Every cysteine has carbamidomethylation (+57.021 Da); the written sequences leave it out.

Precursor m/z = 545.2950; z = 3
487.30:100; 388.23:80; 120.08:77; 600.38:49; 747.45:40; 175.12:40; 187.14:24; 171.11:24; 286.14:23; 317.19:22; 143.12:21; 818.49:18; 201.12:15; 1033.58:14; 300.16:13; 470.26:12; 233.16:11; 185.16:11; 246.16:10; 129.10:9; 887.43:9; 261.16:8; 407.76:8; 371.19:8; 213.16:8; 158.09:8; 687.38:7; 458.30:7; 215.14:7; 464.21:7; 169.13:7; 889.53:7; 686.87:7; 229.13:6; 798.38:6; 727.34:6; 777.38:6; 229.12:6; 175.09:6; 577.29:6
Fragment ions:
* 175.12 = y1+ +R
* 246.16 = y2+ +A
* 317.19 = y3+ +A
* 388.23 = y4+ +A
* 487.30 = y5+ +V
* 600.38 = y6+ +L
* 747.45 = y7+ +F
* 818.49 = y8+ +A
* 889.53 = y9+ +A
* 1033.58 = y11+ +GS
* 171.11 = b2+ +VA
* 286.14 = b3+ +D
* 470.26 = b5+ +IA
* 887.43 = b10+
* 158.09 = y1-NH3+
* 229.13 = y2-NH3+
* 727.34 = b8-H2O+
* 798.38 = b9-H2O+
* 143.12 = a2+
* 185.16 = LV-CO internal
* 213.16 = LV internal
* 233.16 = FL-CO internal
* 261.16 = FL internal
* 300.16 = ADI internal
* 120.08 = imm(F)
Best candidate: VADIAMGSAAFLVAAAR
Certainty: very strong
Lower-ranked matches: none close
Modifications: none; Chemical formula: C72H120N20O21S; Calculated monoisotopic mass: 1632.8658 Da; Precursor mass error: -1.6 ppm; Matched intensity: 83%; Cleavages seen: 13 of 16; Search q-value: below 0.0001; From protein: site-specific DNA-methyltransferase (adenine-specific) (FRAAL0249, Q0RU18); Species: Frankia alni; Order not shown by the fragments: V1-A2, I4-A5, G7-S8

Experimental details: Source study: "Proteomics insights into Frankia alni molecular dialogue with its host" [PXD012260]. The specimen is from Frankia alni ACN14a. The sample: strain: ACN14a. The protein sample was treated with trypsin for digestion. The measurements were made on Q Exactive.